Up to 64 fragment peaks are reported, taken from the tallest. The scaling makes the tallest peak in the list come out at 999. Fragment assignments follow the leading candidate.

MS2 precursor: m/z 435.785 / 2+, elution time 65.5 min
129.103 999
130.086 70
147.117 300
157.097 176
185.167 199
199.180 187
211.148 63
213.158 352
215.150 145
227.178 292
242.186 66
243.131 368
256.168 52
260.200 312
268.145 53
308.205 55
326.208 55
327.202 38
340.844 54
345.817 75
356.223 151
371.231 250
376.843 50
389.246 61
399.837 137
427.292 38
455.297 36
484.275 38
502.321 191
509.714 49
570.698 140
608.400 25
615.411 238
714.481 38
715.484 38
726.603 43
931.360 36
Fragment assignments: y1 +K at 147.117, y2 +I at 260.200, y3 +E at 389.246, y4 +L at 502.321, y5 +L at 615.411, y5 2+ at 308.205, y6 +V at 714.481, b2 +GV at 157.097, b3 +V at 256.168, y1-NH3 at 130.086, y2-H2O at 242.186, y3-H2O at 371.231, a2 at 129.103, int LL-CO at 199.180, int LL at 227.178, int LLE at 356.223
Top candidate: GVVLLEIK
Probability: 99%
Close rivals: none found
Molecular formula: C41H75N9O11 | Observed mass: 869.555 Da

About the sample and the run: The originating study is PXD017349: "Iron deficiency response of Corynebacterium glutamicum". Sample organism: Corynebacterium glutamicum ATCC 13032. The sample: strain: ATCC 13032; genotype: wild type; material: cells; medium: glucose minimal medium; time: late exponential phase; treatment: regular iron; dose: 36 µM iron. Enzymatic digestion was performed using trypsin. Instrument | TripleTOF 6600.